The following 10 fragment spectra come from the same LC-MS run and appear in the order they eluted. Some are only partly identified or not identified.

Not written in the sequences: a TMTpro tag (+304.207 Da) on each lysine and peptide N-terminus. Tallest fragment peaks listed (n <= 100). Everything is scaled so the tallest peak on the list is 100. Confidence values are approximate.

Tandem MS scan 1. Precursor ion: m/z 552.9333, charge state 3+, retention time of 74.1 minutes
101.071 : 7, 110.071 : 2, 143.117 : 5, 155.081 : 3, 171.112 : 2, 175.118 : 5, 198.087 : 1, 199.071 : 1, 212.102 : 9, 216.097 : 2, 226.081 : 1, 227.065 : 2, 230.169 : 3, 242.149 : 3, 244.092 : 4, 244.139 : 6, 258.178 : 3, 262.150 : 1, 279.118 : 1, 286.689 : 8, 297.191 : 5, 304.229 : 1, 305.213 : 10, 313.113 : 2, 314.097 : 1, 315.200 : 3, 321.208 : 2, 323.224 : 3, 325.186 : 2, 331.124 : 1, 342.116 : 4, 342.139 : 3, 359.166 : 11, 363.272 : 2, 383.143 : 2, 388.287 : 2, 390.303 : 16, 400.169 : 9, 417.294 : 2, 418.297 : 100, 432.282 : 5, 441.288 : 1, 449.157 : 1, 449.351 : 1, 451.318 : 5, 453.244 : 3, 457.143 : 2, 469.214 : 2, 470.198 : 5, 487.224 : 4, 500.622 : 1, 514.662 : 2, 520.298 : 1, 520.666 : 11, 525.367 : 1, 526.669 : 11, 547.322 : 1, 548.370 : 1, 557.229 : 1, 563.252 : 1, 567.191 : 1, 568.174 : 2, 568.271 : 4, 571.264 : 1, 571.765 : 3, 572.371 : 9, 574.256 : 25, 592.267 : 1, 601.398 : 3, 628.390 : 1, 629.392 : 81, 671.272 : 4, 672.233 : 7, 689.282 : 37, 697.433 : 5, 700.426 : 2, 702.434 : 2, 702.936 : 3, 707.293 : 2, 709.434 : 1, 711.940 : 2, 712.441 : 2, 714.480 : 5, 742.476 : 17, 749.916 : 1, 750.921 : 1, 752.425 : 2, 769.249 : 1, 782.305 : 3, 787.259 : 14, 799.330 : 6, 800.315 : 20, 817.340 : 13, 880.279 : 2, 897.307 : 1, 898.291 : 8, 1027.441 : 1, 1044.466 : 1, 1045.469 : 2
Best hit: IPGGLQDSQDS[Phospho]R (0.98)
Elemental formula: C59[13C]7H111N18[15N]2O27P
Calculated mass: 1655.7841 Da
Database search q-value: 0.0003
Assignments:
ion	m/z
b1	418.297
b4	629.392
y6-H3PO4	689.282
y5-H3PO4	574.256
b5	742.476
a1	390.303
y6	787.259
y7-H3PO4	817.340
y3-H3PO4	359.166
cleaved tag	305.213
int PGG	212.102
b3	572.371
y7-NH3	898.291
imm Q	101.071
y5	672.233
y2-H3PO4	244.139
a5	714.480
y1	175.118
int GL-CO	143.117
y4-H3PO4	487.224
int PGGLQD	568.271
int QD	244.092
y2	342.116
int PG	155.081
int PGGLQ	453.244
a4	601.398
int LQ	242.149
y4-NH3	568.174
int PGGL	325.186
y3	457.143
int QDS-H2O	313.113
int GL	171.112
y10-H3PO4 iso1	1045.469
int SQ	216.097
y6-H2O	769.249
y10-H3PO4	1044.466
y7-H2O	897.307
y4-H2O	567.191
y11-H3PO4++	571.264
int QDS	331.124
int SQ-H2O	198.087
y7-H2O++	449.157

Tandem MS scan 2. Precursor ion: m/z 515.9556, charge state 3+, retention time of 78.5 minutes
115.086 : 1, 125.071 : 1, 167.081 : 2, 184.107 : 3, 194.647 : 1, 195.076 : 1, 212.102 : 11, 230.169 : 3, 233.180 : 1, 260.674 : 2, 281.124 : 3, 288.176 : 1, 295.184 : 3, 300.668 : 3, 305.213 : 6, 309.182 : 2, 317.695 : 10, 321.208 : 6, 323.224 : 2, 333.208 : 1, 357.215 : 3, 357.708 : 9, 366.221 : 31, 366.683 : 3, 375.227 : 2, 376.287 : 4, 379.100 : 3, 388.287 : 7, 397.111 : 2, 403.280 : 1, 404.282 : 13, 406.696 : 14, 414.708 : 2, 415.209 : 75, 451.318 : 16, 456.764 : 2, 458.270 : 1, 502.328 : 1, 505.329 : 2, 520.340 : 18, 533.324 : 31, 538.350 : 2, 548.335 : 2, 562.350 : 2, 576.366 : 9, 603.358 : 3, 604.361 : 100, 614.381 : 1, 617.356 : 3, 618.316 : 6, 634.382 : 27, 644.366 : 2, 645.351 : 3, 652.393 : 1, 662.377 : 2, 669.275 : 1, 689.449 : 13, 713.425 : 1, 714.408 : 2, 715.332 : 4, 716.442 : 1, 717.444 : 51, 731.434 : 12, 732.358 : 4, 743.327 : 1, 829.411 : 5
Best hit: VEAIPNS[Phospho]K (0.99)
Elemental formula: C53[13C]14H115N12[15N]4O22P
Calculated mass: 1544.8461 Da
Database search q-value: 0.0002
Assignments:
ion	m/z
b3	604.361
y4++	415.209
b4	717.444
b2	533.324
y4-H3PO4++	366.221
y3-H3PO4	634.382
y2-H3PO4	520.340
y1	451.318
y4-NH3++	406.696
a4	689.449
b1	404.282
y4-H3PO4	731.434
int PN	212.102
y3-H3PO4++	317.695
a3	576.366
cleaved tag	305.213
y2	618.316
y4	829.411
y3	732.358
a1	376.287
y3-NH3	715.332
int PNS[Phospho]	379.100
y3++	366.683
int PN-CO	184.107
a2	505.329
y2-H3PO4++	260.674

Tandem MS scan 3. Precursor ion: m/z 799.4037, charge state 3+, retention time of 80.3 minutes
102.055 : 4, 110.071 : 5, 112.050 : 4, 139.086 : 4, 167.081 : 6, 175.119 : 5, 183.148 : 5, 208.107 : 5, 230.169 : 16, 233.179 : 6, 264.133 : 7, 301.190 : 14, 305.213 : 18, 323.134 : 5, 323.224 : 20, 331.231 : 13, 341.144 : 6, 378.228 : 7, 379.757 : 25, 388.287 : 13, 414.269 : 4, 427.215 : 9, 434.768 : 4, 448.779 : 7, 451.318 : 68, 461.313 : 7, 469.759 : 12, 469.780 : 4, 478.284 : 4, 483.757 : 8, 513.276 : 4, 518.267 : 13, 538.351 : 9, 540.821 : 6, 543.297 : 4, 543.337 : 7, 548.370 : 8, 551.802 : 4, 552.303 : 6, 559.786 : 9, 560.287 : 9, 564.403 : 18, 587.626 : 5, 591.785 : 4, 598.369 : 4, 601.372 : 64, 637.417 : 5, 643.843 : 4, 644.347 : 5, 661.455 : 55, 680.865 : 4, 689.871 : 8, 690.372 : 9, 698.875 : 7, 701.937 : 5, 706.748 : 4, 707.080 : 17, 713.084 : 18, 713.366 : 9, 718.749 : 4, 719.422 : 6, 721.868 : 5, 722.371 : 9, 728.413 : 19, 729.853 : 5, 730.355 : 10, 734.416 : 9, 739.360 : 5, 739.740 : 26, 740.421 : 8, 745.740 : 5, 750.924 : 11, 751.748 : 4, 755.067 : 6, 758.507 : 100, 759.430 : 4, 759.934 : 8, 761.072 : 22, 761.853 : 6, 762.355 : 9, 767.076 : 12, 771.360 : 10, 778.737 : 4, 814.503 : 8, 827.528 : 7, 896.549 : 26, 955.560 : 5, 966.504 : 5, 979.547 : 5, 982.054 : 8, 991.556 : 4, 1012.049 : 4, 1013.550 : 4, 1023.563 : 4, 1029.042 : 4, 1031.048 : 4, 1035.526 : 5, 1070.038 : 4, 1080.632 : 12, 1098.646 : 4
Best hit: RAS[Phospho]PGLSM[Oxidation]PSSS[Phospho]PPIK (0.95)
Elemental formula: C85[13C]14H170N22[15N]4O35P2S
Calculated mass: 2395.1869 Da
Assignments:
ion	m/z
y4	758.507
y1	451.318
b3-H3PO4	601.372
y3	661.455
y4++	379.757
cleaved tag	305.213
y2	564.403
b3-H3PO4++	301.190
b7-H2O++	518.267
y3++	331.231
b5++	427.215
b6++	483.757
b5-H3PO4++	378.228
y5-H3PO4	827.528
b1	461.313
b8-H3PO4++ iso1	552.303
b7-H2O	1035.526
b6	966.504
b7-H3PO4	955.560
b10-H3PO4++ iso1	644.347
b8-H3PO4++	551.802
b8-H2O++	591.785
b6-H3PO4++	434.768
y5-H3PO4++	414.269
y8-H3PO4	1098.646
b10-H3PO4++	643.843
b7-H3PO4++	478.284

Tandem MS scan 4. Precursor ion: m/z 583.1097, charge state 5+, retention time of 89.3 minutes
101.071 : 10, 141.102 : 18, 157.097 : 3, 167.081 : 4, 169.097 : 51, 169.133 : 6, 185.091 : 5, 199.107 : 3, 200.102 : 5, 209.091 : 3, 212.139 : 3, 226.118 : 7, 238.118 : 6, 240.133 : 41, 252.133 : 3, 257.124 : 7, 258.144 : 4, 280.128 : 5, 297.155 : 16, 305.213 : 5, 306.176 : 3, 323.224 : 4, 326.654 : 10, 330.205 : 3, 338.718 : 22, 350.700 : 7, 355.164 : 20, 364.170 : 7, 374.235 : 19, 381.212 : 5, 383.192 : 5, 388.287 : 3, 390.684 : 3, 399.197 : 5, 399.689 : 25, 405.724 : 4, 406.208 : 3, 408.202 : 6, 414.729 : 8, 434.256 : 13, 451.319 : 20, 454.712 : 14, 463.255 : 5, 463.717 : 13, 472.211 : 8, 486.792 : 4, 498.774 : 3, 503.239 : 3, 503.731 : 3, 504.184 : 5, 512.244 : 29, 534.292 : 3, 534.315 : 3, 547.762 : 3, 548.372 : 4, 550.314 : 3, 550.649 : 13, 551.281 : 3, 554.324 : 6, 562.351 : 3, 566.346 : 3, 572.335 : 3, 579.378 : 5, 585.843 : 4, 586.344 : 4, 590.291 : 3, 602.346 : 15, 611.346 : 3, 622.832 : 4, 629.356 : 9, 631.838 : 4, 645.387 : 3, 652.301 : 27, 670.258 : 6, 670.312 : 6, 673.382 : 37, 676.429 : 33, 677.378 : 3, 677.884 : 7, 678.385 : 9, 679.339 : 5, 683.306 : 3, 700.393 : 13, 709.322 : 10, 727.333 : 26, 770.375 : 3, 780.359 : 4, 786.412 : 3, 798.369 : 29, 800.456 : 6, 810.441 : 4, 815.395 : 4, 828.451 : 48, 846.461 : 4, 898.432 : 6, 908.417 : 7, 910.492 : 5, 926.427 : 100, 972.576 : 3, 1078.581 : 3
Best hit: EPAAPAS[Phospho]PAPSPVPSPTPAQPQK picked at isotope +1 (0.80) / EPAAPASPAPS[Phospho]PVPSPTPAQPQK picked at isotope +1 (0.15)
Assignments (first sequence):
ion	m/z
b4	673.382
y3	676.429
y3++	338.718
y1	451.319
b3	602.346
b1	434.256
imm Q	101.071
y10++ iso1	678.385
y9++	629.356
y10++	677.884
y2	579.378
cleaved tag	305.213
b7-H3PO4	910.492
y6++	486.792
y8++ iso1	586.344
y8++	585.843
y6	972.576
b9-H3PO4	1078.581
y2-NH3	562.351
a4	645.387
y3-NH3++	330.205

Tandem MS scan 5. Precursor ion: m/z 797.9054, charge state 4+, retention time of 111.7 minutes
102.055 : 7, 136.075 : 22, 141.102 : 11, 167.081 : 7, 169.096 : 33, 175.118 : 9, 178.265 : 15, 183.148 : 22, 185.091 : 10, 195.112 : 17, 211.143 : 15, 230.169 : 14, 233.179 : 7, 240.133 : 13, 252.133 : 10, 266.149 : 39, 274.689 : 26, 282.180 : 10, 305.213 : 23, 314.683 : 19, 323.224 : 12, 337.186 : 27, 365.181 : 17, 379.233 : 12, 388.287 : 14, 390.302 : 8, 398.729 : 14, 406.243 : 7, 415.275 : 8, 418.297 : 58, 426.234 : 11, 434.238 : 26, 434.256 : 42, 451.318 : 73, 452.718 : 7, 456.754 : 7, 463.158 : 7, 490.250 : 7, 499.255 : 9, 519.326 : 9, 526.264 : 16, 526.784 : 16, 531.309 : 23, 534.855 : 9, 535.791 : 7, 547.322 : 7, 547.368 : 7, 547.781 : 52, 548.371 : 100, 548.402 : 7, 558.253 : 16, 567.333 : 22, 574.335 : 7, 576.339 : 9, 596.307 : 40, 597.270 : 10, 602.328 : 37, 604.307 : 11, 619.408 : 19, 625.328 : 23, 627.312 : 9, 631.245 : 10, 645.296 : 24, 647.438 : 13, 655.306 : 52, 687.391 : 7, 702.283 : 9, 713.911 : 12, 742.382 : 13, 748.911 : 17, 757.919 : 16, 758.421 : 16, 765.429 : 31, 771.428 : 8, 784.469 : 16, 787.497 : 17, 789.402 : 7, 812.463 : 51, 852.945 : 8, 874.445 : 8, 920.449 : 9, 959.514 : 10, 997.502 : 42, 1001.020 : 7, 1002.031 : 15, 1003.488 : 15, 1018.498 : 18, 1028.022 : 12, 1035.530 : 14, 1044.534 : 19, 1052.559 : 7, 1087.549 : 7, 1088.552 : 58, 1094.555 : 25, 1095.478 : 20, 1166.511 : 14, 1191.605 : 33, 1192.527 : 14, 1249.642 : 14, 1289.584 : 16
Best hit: EPPPAYEPPAPAPAPLPPPSAPSVQSS[Phospho]R (0.40) / EPPPAYEPPAPAPAPLPPPSAPS[Phospho]VQSSR (0.20) / EPPPAYEPPAPAPAPLPPPSAPSVQS[Phospho]SR (0.15) / EPPPAYEPPAPAPAPLPPPS[Phospho]APSVQSSR (0.05)
Assignments (first sequence):
ion	m/z
b7	1088.552
int PPPAYE	655.306
y11-H3PO4++	547.781
y10-H3PO4	997.502
b1	434.256
y12-H3PO4++	596.307
int PPA	266.149
y12-H3PO4	1191.605
int PAPA	337.186
int PPAPA	434.238
y11-H3PO4	1094.555
y12++	645.296
b2	531.309
cleaved tag	305.213
imm Y	136.075
y10	1095.478
y12	1289.584
int PPPAY	526.264
int PPAYE	558.253
y21-H3PO4++	1002.031
y11	1192.527
y7-H3PO4	742.382
int APA	240.133
int PAPL	379.233
b6	959.514
int APL	282.180
y1	175.118
y10-H3PO4++	499.255
int PAPAPL	547.322
imm E	102.055

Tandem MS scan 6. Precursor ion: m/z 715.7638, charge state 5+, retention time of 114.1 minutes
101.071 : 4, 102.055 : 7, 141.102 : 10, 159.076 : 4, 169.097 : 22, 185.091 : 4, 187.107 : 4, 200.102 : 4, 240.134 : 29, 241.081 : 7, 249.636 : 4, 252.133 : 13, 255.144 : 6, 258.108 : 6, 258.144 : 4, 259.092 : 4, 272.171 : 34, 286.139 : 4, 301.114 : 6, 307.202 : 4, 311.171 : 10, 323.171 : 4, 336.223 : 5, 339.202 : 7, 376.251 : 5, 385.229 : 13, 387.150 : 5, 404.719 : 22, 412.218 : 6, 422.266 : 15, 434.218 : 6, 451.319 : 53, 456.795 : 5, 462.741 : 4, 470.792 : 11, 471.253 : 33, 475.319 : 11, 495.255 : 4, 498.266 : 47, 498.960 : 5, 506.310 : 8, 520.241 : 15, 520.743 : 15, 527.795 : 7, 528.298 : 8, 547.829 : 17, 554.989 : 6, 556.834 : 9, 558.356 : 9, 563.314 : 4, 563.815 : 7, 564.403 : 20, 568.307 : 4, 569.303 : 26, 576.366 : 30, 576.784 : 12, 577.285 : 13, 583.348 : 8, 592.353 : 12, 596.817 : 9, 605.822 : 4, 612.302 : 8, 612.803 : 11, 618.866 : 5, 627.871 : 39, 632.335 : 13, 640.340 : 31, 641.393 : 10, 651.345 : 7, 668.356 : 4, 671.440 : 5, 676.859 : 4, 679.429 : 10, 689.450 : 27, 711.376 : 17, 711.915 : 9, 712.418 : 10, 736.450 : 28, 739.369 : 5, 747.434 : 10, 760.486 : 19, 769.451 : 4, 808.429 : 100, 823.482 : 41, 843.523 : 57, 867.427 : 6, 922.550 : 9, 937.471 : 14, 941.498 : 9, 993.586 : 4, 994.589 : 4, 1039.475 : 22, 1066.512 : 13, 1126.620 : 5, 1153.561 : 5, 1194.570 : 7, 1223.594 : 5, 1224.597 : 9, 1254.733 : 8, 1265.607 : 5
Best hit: AVTIAT[Phospho]PATAAPAAVSAATTTSAQEEPAAAPEPR (0.99)
Elemental formula: C144[13C]7H250N39[15N]2O56P
Calculated mass: 3573.7888 Da
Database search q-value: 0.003
Assignments:
ion	m/z
y8	808.429
b6-H3PO4	843.523
y4	498.266
y2	272.171
y6	640.340
b3	576.366
int AAP	240.134
b4	689.450
y5	569.303
y8++	404.719
b5	760.486
y7	711.376
y9	937.471
y10	1066.512
b2	475.319
int AAPA	311.171
b6	941.498
y26-H2O++	1224.597
b3-H2O	558.356
b11-H3PO4	1254.733
y11	1194.570
int PAAV	339.202
imm E	102.055
int PATAA	412.218
y2-NH3	255.144
b1	376.251
int QEE	387.150
b4-H2O	671.440
y12	1265.607
y4++	249.636
imm Q	101.071
int AVS	258.144

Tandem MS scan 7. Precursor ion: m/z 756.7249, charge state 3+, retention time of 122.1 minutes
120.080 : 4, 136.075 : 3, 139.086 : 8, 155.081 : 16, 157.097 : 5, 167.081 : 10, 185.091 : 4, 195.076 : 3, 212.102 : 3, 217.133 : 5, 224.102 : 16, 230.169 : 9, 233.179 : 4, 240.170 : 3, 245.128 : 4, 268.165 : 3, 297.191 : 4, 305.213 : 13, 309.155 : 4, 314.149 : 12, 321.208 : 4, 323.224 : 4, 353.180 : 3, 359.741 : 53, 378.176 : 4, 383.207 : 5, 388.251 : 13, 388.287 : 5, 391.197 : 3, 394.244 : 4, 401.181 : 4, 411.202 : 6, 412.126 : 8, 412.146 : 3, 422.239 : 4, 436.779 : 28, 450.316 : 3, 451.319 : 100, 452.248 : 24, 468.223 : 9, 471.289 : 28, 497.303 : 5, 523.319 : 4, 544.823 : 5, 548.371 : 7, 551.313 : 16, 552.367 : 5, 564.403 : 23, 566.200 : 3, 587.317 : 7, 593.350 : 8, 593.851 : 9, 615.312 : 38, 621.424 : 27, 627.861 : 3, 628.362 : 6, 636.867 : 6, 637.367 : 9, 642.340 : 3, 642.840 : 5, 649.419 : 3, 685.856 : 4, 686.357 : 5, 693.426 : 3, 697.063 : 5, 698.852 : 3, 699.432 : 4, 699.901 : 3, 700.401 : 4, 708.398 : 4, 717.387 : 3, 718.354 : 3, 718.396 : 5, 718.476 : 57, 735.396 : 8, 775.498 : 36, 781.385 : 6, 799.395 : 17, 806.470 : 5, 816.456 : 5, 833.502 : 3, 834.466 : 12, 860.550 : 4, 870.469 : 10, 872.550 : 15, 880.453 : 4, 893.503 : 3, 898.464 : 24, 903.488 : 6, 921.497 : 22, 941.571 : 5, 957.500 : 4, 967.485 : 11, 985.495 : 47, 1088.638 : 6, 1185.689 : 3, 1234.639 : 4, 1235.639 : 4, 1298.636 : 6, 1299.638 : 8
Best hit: M[Oxidation]YPSVSPFS[Phospho]PGPGIK (0.99)
Elemental formula: C89[13C]14H161N18[15N]4O30PS
Calculated mass: 2267.1558 Da
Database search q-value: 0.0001
Assignments:
ion	m/z
y1	451.319
y4	718.476
y4++	359.741
b6	985.495
b2	615.312
y5	775.498
y6++	436.779
y7-H3PO4++	471.289
y3	621.424
b5	898.464
b1	452.248
y2	564.403
b6-CH4SO	921.497
b4	799.395
int PG	155.081
b2-CH4SO	551.313
y6	872.550
y5++	388.251
cleaved tag	305.213
b5-CH4SO	834.466
b6-H2O	967.485
a5	870.469
int PS-H2O	167.081
y9-H3PO4++ iso1	593.851
y10-H3PO4++ iso1	637.367
b4-CH4SO	735.396
int PFS[Phospho]	412.126
y9-H3PO4++	593.350
b9-H3PO4 iso1	1299.638
a2	587.317
b4-H2O	781.385
y8-H3PO4	1088.638
y10-H3PO4++	636.867
b9-H3PO4	1298.636
y8-H3PO4++	544.823
y7-H3PO4	941.571
int PF-CO	217.133
y10++ iso1	686.357
int PS-CO	157.097
int PGPGI	422.239
a6	957.500
b5-H2O	880.453
int PGPG	309.155
imm F	120.080
int PF	245.128
y10++	685.856
int PS	185.091
int PGI	268.165
imm Y	136.075
y9++	642.340
int GPG	212.102
y9-H3PO4	1185.689
int PFS[Phospho]PG	566.200

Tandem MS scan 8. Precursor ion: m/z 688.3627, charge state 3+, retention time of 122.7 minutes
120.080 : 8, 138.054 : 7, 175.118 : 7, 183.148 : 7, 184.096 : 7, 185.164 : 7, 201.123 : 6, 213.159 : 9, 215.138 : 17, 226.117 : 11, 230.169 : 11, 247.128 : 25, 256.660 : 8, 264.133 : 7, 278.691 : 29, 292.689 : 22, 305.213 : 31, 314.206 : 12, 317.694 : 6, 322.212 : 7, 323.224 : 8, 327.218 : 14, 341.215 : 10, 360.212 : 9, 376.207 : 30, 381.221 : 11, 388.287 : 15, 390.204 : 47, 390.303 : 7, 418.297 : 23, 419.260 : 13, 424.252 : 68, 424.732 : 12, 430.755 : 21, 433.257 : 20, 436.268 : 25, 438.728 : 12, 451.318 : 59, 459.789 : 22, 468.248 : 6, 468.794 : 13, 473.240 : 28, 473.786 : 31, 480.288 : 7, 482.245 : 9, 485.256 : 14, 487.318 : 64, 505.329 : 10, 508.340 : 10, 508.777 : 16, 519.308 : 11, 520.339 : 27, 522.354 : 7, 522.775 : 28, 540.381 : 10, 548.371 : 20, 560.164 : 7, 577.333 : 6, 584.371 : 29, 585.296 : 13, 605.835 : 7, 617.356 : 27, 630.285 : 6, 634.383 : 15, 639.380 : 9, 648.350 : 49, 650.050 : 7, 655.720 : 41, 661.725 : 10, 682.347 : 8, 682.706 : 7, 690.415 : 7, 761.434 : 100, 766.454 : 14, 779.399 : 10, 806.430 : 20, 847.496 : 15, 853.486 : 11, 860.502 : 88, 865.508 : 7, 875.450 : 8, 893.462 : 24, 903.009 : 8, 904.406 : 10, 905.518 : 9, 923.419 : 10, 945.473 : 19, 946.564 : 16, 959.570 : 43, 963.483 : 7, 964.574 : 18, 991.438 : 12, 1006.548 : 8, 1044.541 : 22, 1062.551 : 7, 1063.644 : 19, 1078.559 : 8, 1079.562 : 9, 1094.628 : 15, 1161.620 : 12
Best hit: VDEIVVLSGDNS[Phospho]K (0.90)
Elemental formula: C74[13C]14H150N17[15N]4O32P
Calculated mass: 2062.0844 Da
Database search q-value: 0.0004
Assignments:
ion	m/z
b4	761.434
b5	860.502
y1	451.318
b3	648.350
b6	959.570
cleaved tag	305.213
y2-H3PO4	520.339
y6-H3PO4	893.462
y5-H3PO4	806.430
y3-H3PO4	634.383
y6	991.438
b2	519.308
y5	904.406
y7-H3PO4	1006.548
y3-H3PO4++	317.694

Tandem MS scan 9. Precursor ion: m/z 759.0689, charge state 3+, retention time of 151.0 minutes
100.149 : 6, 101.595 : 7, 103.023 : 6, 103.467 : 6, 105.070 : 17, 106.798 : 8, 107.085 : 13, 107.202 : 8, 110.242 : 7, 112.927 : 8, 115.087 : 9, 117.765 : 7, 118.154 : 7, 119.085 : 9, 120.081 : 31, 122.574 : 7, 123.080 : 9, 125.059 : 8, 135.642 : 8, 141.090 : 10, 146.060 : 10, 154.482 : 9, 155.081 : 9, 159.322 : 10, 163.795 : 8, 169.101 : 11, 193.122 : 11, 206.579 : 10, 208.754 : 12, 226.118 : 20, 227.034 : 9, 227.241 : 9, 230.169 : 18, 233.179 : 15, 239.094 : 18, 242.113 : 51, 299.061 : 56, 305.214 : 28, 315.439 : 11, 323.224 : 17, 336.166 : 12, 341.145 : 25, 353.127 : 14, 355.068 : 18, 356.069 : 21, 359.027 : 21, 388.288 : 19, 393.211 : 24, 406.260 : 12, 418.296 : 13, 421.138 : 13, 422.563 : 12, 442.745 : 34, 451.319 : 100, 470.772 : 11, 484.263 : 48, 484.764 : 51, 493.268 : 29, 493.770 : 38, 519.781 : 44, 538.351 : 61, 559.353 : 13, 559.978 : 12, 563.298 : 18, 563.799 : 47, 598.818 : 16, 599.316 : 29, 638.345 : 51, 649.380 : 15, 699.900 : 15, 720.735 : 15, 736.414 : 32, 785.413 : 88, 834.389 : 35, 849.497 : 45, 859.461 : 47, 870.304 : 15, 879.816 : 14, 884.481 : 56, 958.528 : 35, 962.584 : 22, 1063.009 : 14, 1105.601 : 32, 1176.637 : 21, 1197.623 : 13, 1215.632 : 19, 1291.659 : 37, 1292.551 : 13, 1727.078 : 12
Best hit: GFEFVTASALIS[Phospho]ESK picked at isotope +1 (0.95)
Elemental formula: C88[13C]14H163N18[15N]4O33P
Calculated mass: 2273.1842 Da
Assignments:
ion	m/z
y1	451.319
b4	785.413
y2	538.351
b5	884.481
b3	638.345
y5-H3PO4	849.497
y4	834.389
y4-H3PO4	736.414
imm F	120.081
cleaved tag	305.214
y6-H3PO4	962.584
y3-H2O	649.380

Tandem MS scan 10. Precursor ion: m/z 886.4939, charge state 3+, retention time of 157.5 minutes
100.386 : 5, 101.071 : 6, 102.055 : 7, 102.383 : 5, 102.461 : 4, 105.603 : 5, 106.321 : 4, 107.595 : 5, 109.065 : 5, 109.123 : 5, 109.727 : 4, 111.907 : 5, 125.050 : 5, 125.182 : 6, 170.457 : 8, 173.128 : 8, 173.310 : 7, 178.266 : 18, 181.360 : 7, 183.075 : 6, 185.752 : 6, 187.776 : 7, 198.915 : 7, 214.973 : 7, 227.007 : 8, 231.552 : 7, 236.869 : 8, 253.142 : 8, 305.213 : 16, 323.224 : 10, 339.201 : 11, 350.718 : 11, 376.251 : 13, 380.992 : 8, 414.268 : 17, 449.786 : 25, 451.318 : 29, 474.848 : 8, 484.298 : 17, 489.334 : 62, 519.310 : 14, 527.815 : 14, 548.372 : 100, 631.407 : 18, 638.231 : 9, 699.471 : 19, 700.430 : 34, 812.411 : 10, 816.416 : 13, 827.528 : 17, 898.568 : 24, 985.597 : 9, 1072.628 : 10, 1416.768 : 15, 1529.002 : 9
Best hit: AIPLQASSLDDISLLST[Phospho]PK (0.90) / AIPLQASSLDDISLLS[Phospho]TPK (0.05)
Elemental formula: C103[13C]14H200N23[15N]4O39P
Calculated mass: 2656.4585 Da
Assignments (first sequence):
ion	m/z
y2	548.372
b2	489.334
y1	451.318
b6	898.568
b4	699.471
y3-H3PO4	631.407
b5	827.528
cleaved tag	305.213
b1	376.251
y4	816.416
int PLQ	339.201
b8	1072.628
b7	985.597
imm Q	101.071

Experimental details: Experimental condition: fraction: 1. The proteins had been digested by trypsin. Fragmentation was carried out by HCD.